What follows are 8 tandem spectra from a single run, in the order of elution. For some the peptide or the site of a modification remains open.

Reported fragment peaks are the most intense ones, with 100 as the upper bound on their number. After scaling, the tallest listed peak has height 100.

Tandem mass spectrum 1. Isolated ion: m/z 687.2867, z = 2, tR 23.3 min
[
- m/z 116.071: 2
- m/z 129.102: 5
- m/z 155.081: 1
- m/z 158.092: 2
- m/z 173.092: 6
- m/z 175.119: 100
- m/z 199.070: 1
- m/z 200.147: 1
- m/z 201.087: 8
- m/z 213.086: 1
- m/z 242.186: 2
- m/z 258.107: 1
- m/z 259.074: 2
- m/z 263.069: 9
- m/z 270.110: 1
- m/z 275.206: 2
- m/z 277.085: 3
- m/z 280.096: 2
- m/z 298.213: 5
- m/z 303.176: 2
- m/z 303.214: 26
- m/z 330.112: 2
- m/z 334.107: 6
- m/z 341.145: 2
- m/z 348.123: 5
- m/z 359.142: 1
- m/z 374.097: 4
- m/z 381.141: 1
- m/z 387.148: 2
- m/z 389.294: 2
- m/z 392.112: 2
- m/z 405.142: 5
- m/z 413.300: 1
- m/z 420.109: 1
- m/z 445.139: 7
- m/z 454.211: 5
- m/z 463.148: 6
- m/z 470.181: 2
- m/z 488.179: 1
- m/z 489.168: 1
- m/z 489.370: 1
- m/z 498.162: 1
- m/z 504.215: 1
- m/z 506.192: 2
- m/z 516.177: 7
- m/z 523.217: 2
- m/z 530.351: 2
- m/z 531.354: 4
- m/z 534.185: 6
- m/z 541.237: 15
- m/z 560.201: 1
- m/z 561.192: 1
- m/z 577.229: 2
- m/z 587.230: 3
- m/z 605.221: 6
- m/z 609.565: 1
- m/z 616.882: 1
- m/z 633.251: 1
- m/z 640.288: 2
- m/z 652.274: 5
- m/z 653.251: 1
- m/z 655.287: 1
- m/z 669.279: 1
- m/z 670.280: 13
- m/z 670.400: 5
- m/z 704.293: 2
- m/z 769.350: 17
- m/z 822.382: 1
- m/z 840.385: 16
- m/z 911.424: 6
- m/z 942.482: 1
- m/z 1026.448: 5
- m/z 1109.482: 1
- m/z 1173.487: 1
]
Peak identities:
| m/z | ion |
|---|---|
| 175.12 | y1 +R |
| 303.21 | y2 +K |
| 454.21 | y3 +C(+47.98) |
| 541.24 | y4 +S |
| 670.28 | y5 +E |
| 769.35 | y6 +V |
| 840.39 | y7 +A |
| 911.42 | y8 +A |
| 1026.45 | y9 +D |
| 1173.49 | y10 +M(+15.99) |
| 201.09 | b2 +AE |
| 348.12 | b3 +M(+15.99) |
| 463.15 | b4 +D |
| 534.19 | b5 +A |
| 605.22 | b6 +A |
| 704.29 | b7 +V |
| 158.09 | y1-NH3 |
| 652.27 | y5-H2O |
| 653.25 | y5-NH3 |
| 822.38 | y7-H2O |
| 1109.48 | y10-CH4SO |
| 330.11 | b3-H2O |
| 445.14 | b4-H2O |
| 516.18 | b5-H2O |
| 173.09 | a2 |
| 506.19 | a5 |
| 577.23 | a6 |
| 655.29 | prec-CH4SO 2+ |
| 258.11 | int(DAA) |
| 259.07 | int(EM(+15.99)-H2O) |
| 263.07 | int(M(+15.99)D) |
| 277.09 | int(EM(+15.99)) |
| 280.10 | int(C(+47.98)K) |
| 334.11 | int(M(+15.99)DA) |
| 392.11 | int(EM(+15.99)D) |
| 405.14 | int(M(+15.99)DAA) |
Plausible peptides:
1. AEM(+15.99)DAAVESC(+47.98)KR | 90%
Monoisotopic mass: 1372.5599 Da
Matched intensity: 81%
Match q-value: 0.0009
Protein match: Methylmalonate-semialdehyde/malonate-semialdehyde dehydrogenase [acylating], mitochondrial (Aldh6a1, Q9EQ20)

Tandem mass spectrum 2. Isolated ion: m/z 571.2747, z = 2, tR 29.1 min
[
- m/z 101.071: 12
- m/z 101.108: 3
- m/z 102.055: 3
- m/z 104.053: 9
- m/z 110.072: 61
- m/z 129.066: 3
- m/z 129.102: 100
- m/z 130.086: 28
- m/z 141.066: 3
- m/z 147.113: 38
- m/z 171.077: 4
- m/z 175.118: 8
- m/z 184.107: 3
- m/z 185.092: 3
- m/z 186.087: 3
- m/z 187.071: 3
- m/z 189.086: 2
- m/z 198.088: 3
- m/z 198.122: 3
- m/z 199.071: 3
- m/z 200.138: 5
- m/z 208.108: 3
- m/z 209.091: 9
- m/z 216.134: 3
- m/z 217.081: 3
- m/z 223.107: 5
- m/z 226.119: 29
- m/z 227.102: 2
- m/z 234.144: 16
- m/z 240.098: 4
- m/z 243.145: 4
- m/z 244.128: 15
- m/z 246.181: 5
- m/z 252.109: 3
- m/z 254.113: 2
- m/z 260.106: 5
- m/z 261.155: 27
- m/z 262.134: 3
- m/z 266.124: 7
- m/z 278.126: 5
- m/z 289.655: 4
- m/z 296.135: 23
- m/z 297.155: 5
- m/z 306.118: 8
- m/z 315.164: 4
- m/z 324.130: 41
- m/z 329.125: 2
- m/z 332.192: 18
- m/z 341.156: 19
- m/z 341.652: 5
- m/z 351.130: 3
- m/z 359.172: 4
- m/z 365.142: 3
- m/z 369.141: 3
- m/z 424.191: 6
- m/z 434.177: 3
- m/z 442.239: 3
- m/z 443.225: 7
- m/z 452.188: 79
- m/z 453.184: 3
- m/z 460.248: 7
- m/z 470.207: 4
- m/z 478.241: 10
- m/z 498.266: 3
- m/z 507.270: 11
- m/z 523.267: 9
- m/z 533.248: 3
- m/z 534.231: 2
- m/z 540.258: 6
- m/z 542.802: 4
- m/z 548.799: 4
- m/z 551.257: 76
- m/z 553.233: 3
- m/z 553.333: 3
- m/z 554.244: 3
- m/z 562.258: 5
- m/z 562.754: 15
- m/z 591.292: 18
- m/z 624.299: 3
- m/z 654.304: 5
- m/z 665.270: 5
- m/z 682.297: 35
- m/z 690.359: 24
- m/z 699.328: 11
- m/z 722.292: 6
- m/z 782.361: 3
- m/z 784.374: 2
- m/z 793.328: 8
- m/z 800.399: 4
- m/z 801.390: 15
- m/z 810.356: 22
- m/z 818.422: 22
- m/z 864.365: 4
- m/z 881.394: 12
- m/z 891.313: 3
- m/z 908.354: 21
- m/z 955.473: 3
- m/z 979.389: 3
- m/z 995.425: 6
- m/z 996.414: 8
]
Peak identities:
| m/z | ion |
|---|---|
| 147.11 | y1 +K |
| 261.16 | y2 +N |
| 332.19 | y3 +A |
| 460.25 | y4 +Q |
| 591.29 | y5 +M |
| 690.36 | y6 +V |
| 818.42 | y7 +Q |
| 955.47 | y8 +H |
| 478.24 | y8 2+ |
| 187.07 | b2 +(+27.99)-GT |
| 324.13 | b3 +H |
| 452.19 | b4 +Q |
| 551.26 | b5 +V |
| 682.30 | b6 +M |
| 341.65 | b6 2+ |
| 810.36 | b7 +Q |
| 881.39 | b8 +A |
| 995.43 | b9 +N |
| 129.10 | y1-H2O |
| 130.09 | y1-NH3 |
| 243.15 | y2-H2O |
| 244.13 | y2-NH3 |
| 315.16 | y3-NH3 |
| 442.24 | y4-H2O |
| 443.23 | y4-NH3 |
| 801.39 | y7-NH3 |
| 306.12 | b3-H2O |
| 434.18 | b4-H2O |
| 533.25 | b5-H2O |
| 534.23 | b5-NH3 |
| 665.27 | b6-NH3 |
| 793.33 | b7-NH3 |
| 864.37 | b8-NH3 |
| 296.14 | a3 |
| 424.19 | a4 |
| 654.30 | a6 |
| 782.36 | a7 |
| 186.09 | int(AN) |
| 260.11 | int(MQ) |
| 266.12 | int(HQ) |
| 359.17 | int(QVM) |
| 101.07 | Imm-Q |
| 101.11 | Imm-K |
| 104.05 | Imm-M |
| 110.07 | Imm-H |
Plausible peptides:
1. (+27.99)-GTHQVMQANK | 90%
Monoisotopic mass: 1140.5346 Da
Matched intensity: 72%
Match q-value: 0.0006
Protein match: Low-density lipoprotein receptor-related protein 2 (Lrp2, A2ARV4)

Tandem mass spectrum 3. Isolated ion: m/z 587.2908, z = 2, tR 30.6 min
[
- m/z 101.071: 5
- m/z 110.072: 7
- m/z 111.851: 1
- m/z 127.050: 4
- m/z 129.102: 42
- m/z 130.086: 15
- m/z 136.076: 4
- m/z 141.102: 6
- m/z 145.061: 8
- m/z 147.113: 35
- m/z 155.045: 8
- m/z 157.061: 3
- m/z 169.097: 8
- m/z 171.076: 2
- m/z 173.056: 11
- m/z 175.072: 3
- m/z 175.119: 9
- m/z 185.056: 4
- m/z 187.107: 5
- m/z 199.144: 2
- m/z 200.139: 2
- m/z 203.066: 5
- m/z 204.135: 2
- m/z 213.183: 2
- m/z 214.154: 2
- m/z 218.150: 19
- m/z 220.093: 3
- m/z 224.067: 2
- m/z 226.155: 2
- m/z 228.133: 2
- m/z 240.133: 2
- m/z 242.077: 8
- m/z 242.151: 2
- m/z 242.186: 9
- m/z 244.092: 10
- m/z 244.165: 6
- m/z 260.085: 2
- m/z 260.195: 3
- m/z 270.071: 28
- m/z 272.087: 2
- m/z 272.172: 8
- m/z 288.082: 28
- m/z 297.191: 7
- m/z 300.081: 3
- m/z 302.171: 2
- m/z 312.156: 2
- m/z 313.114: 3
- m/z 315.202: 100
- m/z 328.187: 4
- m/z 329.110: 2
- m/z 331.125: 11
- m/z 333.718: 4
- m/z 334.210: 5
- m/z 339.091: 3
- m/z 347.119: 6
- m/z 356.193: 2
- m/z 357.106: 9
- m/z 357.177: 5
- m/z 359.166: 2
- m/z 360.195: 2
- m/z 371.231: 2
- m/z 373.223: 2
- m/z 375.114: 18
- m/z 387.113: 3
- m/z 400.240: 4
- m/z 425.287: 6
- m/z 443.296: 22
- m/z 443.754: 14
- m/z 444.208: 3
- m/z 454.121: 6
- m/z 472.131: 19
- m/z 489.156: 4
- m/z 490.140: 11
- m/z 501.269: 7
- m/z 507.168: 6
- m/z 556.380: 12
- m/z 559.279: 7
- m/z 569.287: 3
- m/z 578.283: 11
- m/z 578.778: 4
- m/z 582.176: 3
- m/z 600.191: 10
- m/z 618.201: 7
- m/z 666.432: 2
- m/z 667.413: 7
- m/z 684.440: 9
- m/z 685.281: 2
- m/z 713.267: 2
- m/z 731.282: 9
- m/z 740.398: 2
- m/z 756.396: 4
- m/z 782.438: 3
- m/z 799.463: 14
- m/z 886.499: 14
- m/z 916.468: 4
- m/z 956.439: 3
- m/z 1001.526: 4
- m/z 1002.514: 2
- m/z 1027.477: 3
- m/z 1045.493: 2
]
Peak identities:
| m/z | ion |
|---|---|
| 147.11 | y1 +K |
| 218.15 | y2 +A |
| 315.20 | y3 +P |
| 443.30 | y4 +K |
| 556.38 | y5 +L |
| 684.44 | y6 +Q |
| 799.46 | y7 +D |
| 400.24 | y7 2+ |
| 886.50 | y8 +S |
| 443.75 | y8 2+ |
| 1001.53 | y9 +D |
| 501.27 | y9 2+ |
| 173.06 | b2 +(+27.99)-GS |
| 288.08 | b3 +D |
| 375.11 | b4 +S |
| 490.14 | b5 +D |
| 618.20 | b6 +Q |
| 731.28 | b7 +L |
| 956.44 | b9 +KP |
| 1027.48 | b10 +A |
| 129.10 | y1-H2O |
| 130.09 | y1-NH3 |
| 200.14 | y2-H2O |
| 297.19 | y3-H2O |
| 425.29 | y4-H2O |
| 667.41 | y6-NH3 |
| 334.21 | y6-NH3 2+ |
| 782.44 | y7-NH3 |
| 155.05 | b2-H2O |
| 270.07 | b3-H2O |
| 357.11 | b4-H2O |
| 472.13 | b5-H2O |
| 600.19 | b6-H2O |
| 713.27 | b7-H2O |
| 145.06 | a2 |
| 260.09 | a3 |
| 347.12 | a4 |
| 578.28 | prec-H2O 2+ |
| 578.78 | prec-NH3 2+ |
| 141.10 | int(PA-CO) |
| 169.10 | int(PA) |
| 175.07 | int(SD-CO) |
| 185.06 | int(SD-H2O) |
| 203.07 | int(SD) |
| 214.15 | int(QL-CO) |
| 226.16 | int(KP) |
| 242.15 | int(QL) |
| 242.19 | int(LK) |
| 244.09 | int(DQ) |
| 313.11 | int(SDQ-H2O) |
| 331.13 | int(SDQ) |
| 357.18 | int(DQL) |
| 444.21 | int(SDQL) |
| 101.07 | Imm-Q |
Plausible peptides:
1. (+27.99)-GSDSDQLKPAK | 90%
Monoisotopic mass: 1172.5673 Da
Matched intensity: 80%
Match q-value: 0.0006
Protein match: Electron transfer flavoprotein-ubiquinone oxidoreductase, mitochondrial (Etfdh, Q921G7)

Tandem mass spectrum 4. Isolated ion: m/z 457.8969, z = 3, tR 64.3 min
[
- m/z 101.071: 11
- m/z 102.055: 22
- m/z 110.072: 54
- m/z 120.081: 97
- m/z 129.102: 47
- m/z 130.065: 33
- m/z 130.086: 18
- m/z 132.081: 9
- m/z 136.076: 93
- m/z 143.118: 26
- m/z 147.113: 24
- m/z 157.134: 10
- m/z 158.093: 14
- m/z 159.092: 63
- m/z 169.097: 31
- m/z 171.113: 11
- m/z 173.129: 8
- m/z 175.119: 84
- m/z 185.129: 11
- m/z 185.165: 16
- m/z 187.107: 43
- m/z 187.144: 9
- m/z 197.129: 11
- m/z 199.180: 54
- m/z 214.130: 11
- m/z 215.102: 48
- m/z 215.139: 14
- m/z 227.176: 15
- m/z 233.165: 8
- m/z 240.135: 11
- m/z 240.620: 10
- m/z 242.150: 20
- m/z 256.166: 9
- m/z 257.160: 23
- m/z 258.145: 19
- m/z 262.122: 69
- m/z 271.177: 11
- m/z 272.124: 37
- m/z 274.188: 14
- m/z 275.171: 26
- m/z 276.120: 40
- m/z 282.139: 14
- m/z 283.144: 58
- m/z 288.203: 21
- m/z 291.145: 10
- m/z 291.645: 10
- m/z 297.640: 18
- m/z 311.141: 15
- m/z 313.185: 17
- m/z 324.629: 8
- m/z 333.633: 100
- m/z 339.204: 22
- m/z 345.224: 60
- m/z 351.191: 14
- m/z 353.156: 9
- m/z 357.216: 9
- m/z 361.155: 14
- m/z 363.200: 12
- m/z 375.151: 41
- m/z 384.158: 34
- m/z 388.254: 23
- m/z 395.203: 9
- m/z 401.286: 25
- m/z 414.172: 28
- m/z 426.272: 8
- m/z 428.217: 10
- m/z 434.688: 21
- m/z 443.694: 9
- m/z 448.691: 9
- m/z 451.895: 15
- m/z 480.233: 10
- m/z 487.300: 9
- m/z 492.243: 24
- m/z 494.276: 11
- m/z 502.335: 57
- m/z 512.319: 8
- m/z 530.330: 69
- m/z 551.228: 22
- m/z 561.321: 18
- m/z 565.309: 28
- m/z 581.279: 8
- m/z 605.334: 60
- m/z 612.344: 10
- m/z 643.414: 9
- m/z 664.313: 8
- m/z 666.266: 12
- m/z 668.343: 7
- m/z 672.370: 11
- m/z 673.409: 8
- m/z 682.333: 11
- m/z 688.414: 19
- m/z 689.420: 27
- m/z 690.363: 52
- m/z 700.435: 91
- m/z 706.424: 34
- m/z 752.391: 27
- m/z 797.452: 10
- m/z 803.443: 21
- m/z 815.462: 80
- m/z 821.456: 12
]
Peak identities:
| m/z | ion |
|---|---|
| 175.12 | y1 +R |
| 274.19 | y2 +V |
| 345.22 | y3 +A |
| 706.42 | y6 +TFL |
| 821.46 | y7 +D |
| 414.17 | b3 +(+27.99)-NRD |
| 551.23 | b4 +H |
| 276.12 | b4 2+ |
| 666.27 | b5 +D |
| 333.63 | b5 2+ |
| 384.16 | b6 2+ +T |
| 158.09 | y1-NH3 |
| 257.16 | y2-NH3 |
| 688.41 | y6-H2O |
| 803.44 | y7-H2O |
| 324.63 | b5-H2O 2+ |
| 375.15 | b6-H2O 2+ |
| 451.90 | prec-H2O 3+ |
| 110.07 | Imm-H |
| 120.08 | Imm-F |
Plausible peptides:
1. (+27.99)-NRDHDTFLAVR | 75%

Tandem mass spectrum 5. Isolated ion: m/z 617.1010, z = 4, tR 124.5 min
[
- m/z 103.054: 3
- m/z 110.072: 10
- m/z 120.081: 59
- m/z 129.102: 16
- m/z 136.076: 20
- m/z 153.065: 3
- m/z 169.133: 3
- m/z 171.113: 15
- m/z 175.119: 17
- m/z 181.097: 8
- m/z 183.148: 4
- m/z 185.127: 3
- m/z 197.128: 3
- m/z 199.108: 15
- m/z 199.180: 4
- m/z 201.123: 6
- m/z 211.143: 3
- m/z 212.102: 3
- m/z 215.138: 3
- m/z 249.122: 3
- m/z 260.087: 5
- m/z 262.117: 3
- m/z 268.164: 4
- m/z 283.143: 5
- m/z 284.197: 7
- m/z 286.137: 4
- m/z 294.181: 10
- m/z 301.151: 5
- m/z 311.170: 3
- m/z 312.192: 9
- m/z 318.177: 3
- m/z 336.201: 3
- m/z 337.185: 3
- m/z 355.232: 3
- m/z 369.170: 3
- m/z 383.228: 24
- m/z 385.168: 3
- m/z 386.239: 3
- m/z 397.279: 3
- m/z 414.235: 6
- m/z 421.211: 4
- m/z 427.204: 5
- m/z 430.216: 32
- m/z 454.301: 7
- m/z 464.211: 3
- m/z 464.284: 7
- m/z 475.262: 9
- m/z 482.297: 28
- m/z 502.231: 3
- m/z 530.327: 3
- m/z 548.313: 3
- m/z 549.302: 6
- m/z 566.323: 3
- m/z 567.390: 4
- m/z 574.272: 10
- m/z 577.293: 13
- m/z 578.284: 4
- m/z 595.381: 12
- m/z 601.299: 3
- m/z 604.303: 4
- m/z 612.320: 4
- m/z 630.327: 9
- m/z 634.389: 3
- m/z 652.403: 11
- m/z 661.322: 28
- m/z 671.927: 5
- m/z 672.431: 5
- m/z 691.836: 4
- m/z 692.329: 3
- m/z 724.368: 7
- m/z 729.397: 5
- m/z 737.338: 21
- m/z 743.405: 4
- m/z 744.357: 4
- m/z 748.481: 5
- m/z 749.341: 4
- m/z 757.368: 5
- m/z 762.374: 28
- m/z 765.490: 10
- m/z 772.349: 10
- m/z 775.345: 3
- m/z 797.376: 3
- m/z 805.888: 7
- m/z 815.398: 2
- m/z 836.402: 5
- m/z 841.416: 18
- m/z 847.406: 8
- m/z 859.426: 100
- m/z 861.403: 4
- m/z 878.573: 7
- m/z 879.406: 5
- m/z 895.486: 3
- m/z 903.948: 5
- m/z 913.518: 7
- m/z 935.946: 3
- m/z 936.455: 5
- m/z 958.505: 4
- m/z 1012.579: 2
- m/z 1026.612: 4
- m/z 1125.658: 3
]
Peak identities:
| m/z | ion |
|---|---|
| 175.12 | y1 +R |
| 475.26 | y4 +TQA |
| 604.30 | y5 +E |
| 661.32 | y6 +G |
| 762.37 | y7 +T |
| 859.43 | y8 +P |
| 430.22 | y8 2+ |
| 199.11 | b2 +PT |
| 312.19 | b3 +L |
| 383.23 | b4 +A |
| 482.30 | b5 +V |
| 595.38 | b6 +I |
| 652.40 | b7 +G |
| 765.49 | b8 +L |
| 878.57 | b9 +I |
| 744.36 | y7-H2O |
| 841.42 | y8-H2O |
| 421.21 | y8-H2O 2+ |
| 181.10 | b2-H2O |
| 294.18 | b3-H2O |
| 464.28 | b5-H2O |
| 634.39 | b7-H2O |
| 671.93 | b14-H2O 2+ |
| 171.11 | a2 |
| 284.20 | a3 |
| 355.23 | a4 |
| 454.30 | a5 |
| 567.39 | a6 |
| 169.13 | int(VP-CO) |
| 183.15 | int(PL-CO) |
| 185.13 | int(LA) |
| 197.13 | int(VP) |
| 211.14 | int(PL) |
| 215.14 | int(TL) |
| 268.16 | int(PLG) |
| 301.15 | int(TQA) |
| 385.17 | int(PTGE) |
| 397.28 | int(LAVI) |
| 502.23 | int(PLGSM(+15.99)) |
| 601.30 | int(PLGSM(+15.99)V) |
| 672.43 | b14-H2O 2+ 13C |
Plausible peptides:
1. PTLAVIGLIKPLGSM(+15.99)VPTGETQAR | 80%
2. PTLAVIGLIKP(+15.99)LGSMVPTGETQAR | 20%
Positional isomers that this scan does not fully resolve.
Protein match: Flavin-containing monooxygenase 1 (Fmo1, P50285)

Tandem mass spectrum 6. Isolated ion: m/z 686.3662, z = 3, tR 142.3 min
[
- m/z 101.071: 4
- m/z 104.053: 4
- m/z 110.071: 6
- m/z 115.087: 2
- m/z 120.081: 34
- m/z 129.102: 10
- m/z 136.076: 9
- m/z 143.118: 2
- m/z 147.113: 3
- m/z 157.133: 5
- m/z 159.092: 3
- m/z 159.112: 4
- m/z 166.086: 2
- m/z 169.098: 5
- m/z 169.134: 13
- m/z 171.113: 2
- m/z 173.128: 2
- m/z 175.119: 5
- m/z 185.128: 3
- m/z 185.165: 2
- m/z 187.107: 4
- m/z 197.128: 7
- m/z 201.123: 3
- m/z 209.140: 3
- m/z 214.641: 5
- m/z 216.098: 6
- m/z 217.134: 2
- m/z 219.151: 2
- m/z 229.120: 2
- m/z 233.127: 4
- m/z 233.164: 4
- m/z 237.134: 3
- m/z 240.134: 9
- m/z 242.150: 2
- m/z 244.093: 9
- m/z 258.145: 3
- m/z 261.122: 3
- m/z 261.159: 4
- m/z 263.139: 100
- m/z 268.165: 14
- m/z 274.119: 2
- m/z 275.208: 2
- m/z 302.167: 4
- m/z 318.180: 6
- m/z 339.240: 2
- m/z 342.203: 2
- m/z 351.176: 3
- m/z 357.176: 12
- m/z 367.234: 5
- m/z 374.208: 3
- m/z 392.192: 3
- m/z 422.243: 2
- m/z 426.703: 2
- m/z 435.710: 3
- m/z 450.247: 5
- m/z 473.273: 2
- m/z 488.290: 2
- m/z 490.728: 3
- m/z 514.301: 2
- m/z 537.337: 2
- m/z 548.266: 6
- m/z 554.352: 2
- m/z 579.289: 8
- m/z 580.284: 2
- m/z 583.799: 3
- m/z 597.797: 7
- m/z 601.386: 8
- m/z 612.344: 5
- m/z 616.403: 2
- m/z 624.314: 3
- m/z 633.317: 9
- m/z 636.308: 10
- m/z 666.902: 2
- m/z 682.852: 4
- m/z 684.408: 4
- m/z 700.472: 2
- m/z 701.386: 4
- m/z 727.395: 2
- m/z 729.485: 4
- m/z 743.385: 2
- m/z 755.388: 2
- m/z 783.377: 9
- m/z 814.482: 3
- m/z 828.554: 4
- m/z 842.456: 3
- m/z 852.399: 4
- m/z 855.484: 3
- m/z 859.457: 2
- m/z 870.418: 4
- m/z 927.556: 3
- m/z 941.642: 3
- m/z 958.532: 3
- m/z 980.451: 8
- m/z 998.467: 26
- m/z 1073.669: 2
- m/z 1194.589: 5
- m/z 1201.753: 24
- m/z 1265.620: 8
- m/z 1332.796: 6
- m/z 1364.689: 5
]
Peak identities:
| m/z | ion |
|---|---|
| 166.09 | y1 +F |
| 263.14 | y2 +P |
| 237.13 | b2 +HV |
| 351.18 | b3 +N |
| 450.25 | b4 +V |
| 579.29 | b5 +E |
| 636.31 | b6 +G |
| 783.38 | b7 +F |
| 392.19 | b7 2+ |
| 870.42 | b8 +S |
| 435.71 | b8 2+ |
| 998.47 | b9 +Q |
| 548.27 | b10 2+ +P |
| 1194.59 | b11 +V |
| 597.80 | b11 2+ |
| 1265.62 | b12 +A |
| 633.32 | b12 2+ |
| 1364.69 | b13 +V |
| 682.85 | b13 2+ |
| 852.40 | b8-H2O |
| 426.70 | b8-H2O 2+ |
| 980.45 | b9-H2O |
| 490.73 | b9-H2O 2+ |
| 624.31 | b12-H2O 2+ |
| 209.14 | a2 |
| 143.12 | int(VA-CO) |
| 169.13 | int(PV-CO) |
| 171.11 | int(VA) |
| 197.13 | int(PV) |
| 201.12 | int(VE-CO) |
| 216.10 | int(SQ) |
| 229.12 | int(VE) |
| 233.16 | int(FL-CO) |
| 261.16 | int(FL) |
| 268.17 | int(PVA) |
| 318.18 | int(AVF) |
| 367.23 | int(PVAV) |
| 514.30 | int(PVAVF) |
| 101.07 | Imm-Q |
| 110.07 | Imm-H |
| 120.08 | Imm-F |
Plausible peptides:
1. HVNVEGFSQPVAVFLGIPF | 99%
Monoisotopic mass: 2056.0782 Da
Matched intensity: 60%
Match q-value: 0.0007
Protein match: Carboxylesterase 1F (Ces1f, Q91WU0)

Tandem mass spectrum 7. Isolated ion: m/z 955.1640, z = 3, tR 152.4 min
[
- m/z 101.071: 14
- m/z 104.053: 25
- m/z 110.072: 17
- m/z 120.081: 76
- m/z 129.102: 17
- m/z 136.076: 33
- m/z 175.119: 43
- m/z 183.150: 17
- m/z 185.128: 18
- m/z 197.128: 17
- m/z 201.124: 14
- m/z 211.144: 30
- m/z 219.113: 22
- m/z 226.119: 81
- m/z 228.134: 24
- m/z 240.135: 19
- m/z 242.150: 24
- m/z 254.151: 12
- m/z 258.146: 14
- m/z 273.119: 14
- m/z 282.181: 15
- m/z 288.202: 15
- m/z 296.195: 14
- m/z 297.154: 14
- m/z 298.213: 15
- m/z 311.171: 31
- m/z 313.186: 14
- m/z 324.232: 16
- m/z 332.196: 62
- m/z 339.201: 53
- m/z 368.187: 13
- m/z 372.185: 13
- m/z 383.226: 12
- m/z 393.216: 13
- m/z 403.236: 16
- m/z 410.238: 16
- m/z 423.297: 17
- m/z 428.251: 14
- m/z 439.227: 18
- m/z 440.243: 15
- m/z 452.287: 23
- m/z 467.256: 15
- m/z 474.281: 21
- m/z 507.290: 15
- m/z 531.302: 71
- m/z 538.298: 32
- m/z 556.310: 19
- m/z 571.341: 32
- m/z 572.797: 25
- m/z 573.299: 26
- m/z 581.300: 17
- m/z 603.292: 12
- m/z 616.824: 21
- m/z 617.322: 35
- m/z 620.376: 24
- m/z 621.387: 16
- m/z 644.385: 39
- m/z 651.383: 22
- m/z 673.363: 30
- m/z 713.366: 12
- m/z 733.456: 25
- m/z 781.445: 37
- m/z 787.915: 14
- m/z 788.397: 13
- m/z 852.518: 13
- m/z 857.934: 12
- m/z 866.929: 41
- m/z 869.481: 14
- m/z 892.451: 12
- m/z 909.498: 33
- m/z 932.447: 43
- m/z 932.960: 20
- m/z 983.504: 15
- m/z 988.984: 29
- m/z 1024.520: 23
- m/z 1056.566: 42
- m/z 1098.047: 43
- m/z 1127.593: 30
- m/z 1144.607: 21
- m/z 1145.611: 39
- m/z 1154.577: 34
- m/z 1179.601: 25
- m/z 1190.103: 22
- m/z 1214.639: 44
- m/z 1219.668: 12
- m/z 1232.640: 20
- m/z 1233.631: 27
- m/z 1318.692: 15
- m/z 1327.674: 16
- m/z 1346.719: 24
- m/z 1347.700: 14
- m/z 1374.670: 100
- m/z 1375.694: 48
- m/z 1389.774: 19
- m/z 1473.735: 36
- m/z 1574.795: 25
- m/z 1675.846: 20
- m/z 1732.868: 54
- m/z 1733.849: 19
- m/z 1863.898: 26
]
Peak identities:
| m/z | ion |
|---|---|
| 175.12 | y1 +R |
| 288.20 | y2 +I |
| 474.28 | y3 +W |
| 531.30 | y4 +G |
| 644.39 | y5 +L |
| 781.45 | y6 +H |
| 909.50 | y7 +Q |
| 1056.57 | y8 +F |
| 1127.59 | y9 +A |
| 1214.64 | y10 +S |
| 1374.67 | y11 +C(+57.02) |
| 1473.74 | y12 +V |
| 1574.80 | y13 +T |
| 1675.85 | y14 +T |
| 1732.87 | y15 +G |
| 866.93 | y15 2+ |
| 1863.90 | y16 +M |
| 932.45 | y16 2+ |
| 988.98 | y17 2+ +L |
| 1024.52 | y18 2+ +A |
| 1098.05 | y19 2+ +F |
| 1154.58 | y20 2+ +L |
| 1190.10 | y21 2+ +A |
| 1318.69 | y24 2+ +GSL |
| 228.13 | b3 +GAV |
| 372.19 | b5 +GS |
| 556.31 | b7 +LA |
| 857.93 | y15-H2O 2+ |
| 467.26 | b6-H2O |
| 538.30 | b7-H2O |
| 651.38 | b8-H2O |
| 869.48 | b10-H2O |
| 101.07 | a2 |
| 185.13 | int(LA) |
| 201.12 | int(SL) |
| 219.11 | int(FA) |
| 240.14 | int(GSL-H2O) |
| 258.15 | int(GSL) |
| 298.21 | int(LAL) |
| 332.20 | int(ALF) |
| 104.05 | Imm-M |
| 110.07 | Imm-H |
| 120.08 | Imm-F |
Plausible peptides:
1. GAVGSLALFALMGTTVC(+57.02)SAFQHLGWIR | 99%
Monoisotopic mass: 2862.4673 Da
Matched intensity: 52%
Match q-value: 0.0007
Protein match: Glutathione S-transferase 3, mitochondrial (Mgst3, Q9CPU4)

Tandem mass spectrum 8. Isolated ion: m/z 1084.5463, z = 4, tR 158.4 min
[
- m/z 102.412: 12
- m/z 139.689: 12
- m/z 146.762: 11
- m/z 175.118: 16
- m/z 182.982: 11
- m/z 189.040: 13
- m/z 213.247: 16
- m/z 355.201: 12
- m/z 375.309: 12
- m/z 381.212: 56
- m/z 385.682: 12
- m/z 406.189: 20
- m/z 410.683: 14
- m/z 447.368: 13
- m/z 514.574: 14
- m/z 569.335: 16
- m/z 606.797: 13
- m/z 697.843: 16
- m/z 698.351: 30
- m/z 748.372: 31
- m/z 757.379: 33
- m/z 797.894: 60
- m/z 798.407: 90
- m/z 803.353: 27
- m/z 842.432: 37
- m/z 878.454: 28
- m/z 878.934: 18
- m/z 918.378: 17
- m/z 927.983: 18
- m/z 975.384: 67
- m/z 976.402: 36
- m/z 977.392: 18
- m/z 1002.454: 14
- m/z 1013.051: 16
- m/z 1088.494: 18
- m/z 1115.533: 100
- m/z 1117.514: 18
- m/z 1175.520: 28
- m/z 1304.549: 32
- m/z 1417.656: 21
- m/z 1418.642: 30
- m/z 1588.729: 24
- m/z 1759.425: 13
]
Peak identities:
| m/z | ion |
|---|---|
| 175.12 | y1 +R |
| 406.19 | y3 +C(+57.02)A |
| 803.35 | y6 +YYA |
| 918.38 | y7 +D |
| 975.38 | y8 +G |
| 1088.49 | y9 +I |
| 1175.52 | y10 +S |
| 1304.55 | y11 +E |
| 1417.66 | y12 +I |
| 1002.45 | b8 |
| 1115.53 | b9 +L |
| 569.34 | int(PTVTVA) |
Plausible peptides:
1. IPYPC(+57.02)QWGLPTVTVAAVLGMFSATLAGIIESIGDYYAC(+57.02)AR isolated at M+3 | 90%
Monoisotopic mass: 4331.1469 Da
Matched intensity: 34%
Protein match: Solute carrier family 23 member 1 (Slc23a1, Q9Z2J0)

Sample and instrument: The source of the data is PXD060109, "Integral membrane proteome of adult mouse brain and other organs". The sample was obtained from Mus musculus. The sample: genotype: wild type; material: kidney; extract: integral membrane fraction (carbonate-extracted); time: adult. Digestion of the proteins employed trypsin.